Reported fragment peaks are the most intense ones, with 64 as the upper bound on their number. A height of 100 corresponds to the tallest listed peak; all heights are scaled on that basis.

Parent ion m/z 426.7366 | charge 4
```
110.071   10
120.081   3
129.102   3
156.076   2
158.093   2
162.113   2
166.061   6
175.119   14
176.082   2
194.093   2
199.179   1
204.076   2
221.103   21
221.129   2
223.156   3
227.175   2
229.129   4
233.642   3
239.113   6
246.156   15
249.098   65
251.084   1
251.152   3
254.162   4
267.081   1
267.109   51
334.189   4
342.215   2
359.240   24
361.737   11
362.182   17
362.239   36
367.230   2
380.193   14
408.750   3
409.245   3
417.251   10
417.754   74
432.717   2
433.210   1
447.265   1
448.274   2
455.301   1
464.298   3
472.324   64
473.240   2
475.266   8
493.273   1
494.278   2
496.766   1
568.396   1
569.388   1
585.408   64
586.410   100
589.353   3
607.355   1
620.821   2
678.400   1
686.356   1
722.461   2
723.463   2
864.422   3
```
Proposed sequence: RPPIFTKGPEDYKR 0.90
Calculated mass: 1702.9155 Da
Cleavages seen: 6 of 13
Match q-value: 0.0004
Observed mass: 1702.917 Da
Order taken from the database: R1-P2, P3-I4, F5-T6, G8-D11, Y12-K13
Interpreted peaks: 175.119 = y1, 254.162 = b2, 334.189 = b3-NH3, 233.642 = y3++, 864.422 = y7, 464.298 = b4, 120.081 = imm. F, 158.093 = y1-NH3, 432.717 = y7++, 620.821 = y10++, 447.265 = b4-NH3, 496.766 = y8++
Likely also present: EHILLAR, 2+, precursor 426.26. Ions: 246.156 = y2, 267.109 = b2, 359.240 = y3, 380.193 = b3, 472.324 = y4, 585.408 = y5

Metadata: Material from Akkermansia muciniphila ATCC BAA-835 was analysed. Recorded for this sample: strain: MucT (ATCC BAA-835); material: cells; medium: basal medium; treatment: vehicle control; time: 12 h. Proteins were proteolysed with trypsin. Precursors were fragmented using HCD; instrument: Orbitrap Exploris 480.